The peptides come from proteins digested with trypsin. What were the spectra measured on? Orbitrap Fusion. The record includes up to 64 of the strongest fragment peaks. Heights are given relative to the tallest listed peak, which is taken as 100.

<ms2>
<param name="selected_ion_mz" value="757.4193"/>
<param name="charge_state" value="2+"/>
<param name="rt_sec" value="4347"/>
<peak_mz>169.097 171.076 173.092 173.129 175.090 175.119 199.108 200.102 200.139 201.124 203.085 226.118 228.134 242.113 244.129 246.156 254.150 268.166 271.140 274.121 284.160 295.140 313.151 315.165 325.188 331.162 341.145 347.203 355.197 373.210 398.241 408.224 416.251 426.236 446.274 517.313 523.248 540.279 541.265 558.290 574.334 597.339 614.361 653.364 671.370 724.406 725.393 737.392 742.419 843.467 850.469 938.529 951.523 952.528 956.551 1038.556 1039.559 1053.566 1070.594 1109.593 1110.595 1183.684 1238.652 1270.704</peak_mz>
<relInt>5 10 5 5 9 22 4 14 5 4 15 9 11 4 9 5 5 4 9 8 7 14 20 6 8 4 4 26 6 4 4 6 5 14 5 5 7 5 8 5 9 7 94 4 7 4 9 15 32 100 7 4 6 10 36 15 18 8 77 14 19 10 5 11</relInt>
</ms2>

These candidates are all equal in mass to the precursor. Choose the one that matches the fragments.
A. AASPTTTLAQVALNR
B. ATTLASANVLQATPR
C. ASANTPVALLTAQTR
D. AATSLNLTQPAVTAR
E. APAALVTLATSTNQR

Which one? D, AATSLNLTQPAVTAR. Counting the matched b and y ions gives 1 for A, 4 for B, 5 for C, 16 for D and 2 for E.

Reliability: 0.99
Assigned peaks: 169.097 is int(PA), 173.092 is int(AT), 173.129 is int(SL-CO), 175.119 is y1, 200.139 is int(LN-CO), 201.124 is int(SL), 226.118 is b3-H2O, 228.134 is int(LN), 244.129 is b3, 246.156 is y2, 268.166 is int(PAV), 313.151 is b4-H2O, 315.165 is int(SLN), 331.162 is b4, 347.203 is y3, 373.210 is int(ATSL), 426.236 is b5-H2O, 446.274 is y4, 517.313 is y5, 540.279 is b6-H2O, 541.265 is b6-NH3, 558.290 is b6, 597.339 is y6-NH3, 614.361 is y6, 653.364 is b7-H2O, 671.370 is b7, 724.406 is y7-H2O, 725.393 is y7-NH3, 742.419 is y7, 843.467 is y8, 956.551 is y9, 1053.566 is y10-NH3, 1070.594 is y10, 1183.684 is y11, 1270.704 is y12